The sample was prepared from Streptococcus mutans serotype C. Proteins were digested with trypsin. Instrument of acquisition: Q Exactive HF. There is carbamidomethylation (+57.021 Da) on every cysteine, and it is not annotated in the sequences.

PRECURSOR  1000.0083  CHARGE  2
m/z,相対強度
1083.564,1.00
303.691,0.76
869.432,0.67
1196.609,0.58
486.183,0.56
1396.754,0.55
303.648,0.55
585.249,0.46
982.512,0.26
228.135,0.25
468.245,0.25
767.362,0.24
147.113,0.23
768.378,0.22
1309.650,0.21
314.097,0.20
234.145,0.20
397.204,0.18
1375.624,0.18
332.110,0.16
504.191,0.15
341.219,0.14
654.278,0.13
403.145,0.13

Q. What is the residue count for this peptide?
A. It has 19 residues.

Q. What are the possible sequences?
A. DSEATVSLLTITSNVAYSK (probable, 90%)

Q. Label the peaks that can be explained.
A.
- 147.113: y1
- 234.145: y2
- 397.204: y3
- 468.245: y4
- 768.378: y7
- 869.432: y8
- 982.512: y9
- 1083.564: y10
- 1396.754: y13
- 332.110: b3
- 403.145: b4
- 504.191: b5
- 314.097: b3-H2O
- 486.183: b5-H2O
- 585.249: b6-H2O

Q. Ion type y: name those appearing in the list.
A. y1, y2, y3, y4, y7, y8, y9, y10 and y13.